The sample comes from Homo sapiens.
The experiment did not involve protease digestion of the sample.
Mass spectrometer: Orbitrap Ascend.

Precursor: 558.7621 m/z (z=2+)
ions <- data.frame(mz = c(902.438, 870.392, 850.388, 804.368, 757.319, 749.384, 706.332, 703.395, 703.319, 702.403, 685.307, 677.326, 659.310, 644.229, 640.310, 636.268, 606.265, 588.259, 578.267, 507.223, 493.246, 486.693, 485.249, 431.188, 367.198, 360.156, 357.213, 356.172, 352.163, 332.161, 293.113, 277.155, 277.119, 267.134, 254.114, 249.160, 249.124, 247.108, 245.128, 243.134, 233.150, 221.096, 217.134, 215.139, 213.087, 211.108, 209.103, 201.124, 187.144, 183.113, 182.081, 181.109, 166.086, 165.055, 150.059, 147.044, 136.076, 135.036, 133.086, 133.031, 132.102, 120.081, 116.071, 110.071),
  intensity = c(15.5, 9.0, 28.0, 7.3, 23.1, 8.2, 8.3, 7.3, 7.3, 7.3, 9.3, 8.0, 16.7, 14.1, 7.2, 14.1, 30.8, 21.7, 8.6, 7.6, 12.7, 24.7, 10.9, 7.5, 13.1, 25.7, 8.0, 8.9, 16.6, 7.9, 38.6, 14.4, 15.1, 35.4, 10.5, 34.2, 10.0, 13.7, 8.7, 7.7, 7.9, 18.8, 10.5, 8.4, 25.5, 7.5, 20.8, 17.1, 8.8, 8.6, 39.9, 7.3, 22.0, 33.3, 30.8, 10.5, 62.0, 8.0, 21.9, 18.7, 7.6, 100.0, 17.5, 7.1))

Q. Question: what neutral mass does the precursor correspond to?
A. The value is 1115.510 Da, the product of (m/z − 1.00728) and 2.

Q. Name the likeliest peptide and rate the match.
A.
#1 AHFSYPFTF (0.99)

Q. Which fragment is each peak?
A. 110.071 is imm(H), 120.081 is imm(F), 136.076 is imm(Y), 166.086 is y1, 181.109 is a2, 209.103 is b2, 249.124 is y2-H2O, 267.134 is y2, 352.163 is b6++, 356.172 is b3, 493.246 is y4-H2O, 588.259 is b5-H2O, 606.265 is b5, 685.307 is b6-H2O, 703.319 is b6, 850.388 is b7

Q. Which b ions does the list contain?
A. b2, b3, b5, b6 and b7.